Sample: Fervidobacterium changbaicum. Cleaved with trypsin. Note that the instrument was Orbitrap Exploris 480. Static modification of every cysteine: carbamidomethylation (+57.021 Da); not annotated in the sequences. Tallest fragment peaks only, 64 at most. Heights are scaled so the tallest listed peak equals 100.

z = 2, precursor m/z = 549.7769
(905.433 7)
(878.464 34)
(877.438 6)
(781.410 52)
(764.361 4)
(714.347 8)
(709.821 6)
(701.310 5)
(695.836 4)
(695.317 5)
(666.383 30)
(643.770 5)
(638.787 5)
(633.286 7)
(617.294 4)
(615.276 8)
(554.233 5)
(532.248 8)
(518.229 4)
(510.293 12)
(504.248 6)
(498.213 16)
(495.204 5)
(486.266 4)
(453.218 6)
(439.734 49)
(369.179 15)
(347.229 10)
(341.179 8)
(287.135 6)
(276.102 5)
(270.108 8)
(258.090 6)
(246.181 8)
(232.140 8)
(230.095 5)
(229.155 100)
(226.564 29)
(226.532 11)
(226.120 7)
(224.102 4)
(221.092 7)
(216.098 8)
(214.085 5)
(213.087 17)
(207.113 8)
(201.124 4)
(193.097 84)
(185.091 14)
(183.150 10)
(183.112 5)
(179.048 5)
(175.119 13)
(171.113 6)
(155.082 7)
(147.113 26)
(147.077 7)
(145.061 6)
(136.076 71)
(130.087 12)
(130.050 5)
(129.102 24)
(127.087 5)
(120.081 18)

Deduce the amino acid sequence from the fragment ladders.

Neutral mass 1097.539 Da (precursor m/z 549.7769, 2+).

Beginning at water plus a proton (19.018), read the y ions from the C-terminus:
y1 147.113: +128.095 = K
y2 246.181: +99.068 = V
y3 347.229: +101.048 = T
y4 510.293: +163.064 = Y
y 666.383: +156.090 = possibly R, or G + V (order not shown)
y 781.410: +115.027 = D
y 878.464: +97.054 = P
Last y ion to whole peptide (MH+): 220.08 = possibly G + Y (order not shown)

Result: [220.08]PD[156.090]YTVK, incomplete where a mass is shown.

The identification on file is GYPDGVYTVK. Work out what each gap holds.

GY weighs 220.085, for the gap of 220.08.
GV weighs 156.090, for the gap of 156.090.
The peptide's calculated mass is 1097.539 Da.

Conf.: 99%
Annotated peaks: y1-H2O = 129.102; y1-NH3 = 130.087; imm(Y) = 136.076; y1 = 147.113; int. TV-H2O = 183.112; int. PD-CO = 185.091; a2 = 193.097; int. TV = 201.124; int. PD = 213.087; b2 = 221.092; y2-NH3 = 229.155; y2 = 246.181; int. PDG = 270.108; y3 = 347.229; int. PDGV = 369.179; y8++ = 439.734; y4 = 510.293; int. PDGVYT = 633.286; y6 = 666.383; y7 = 781.410; y8 = 878.464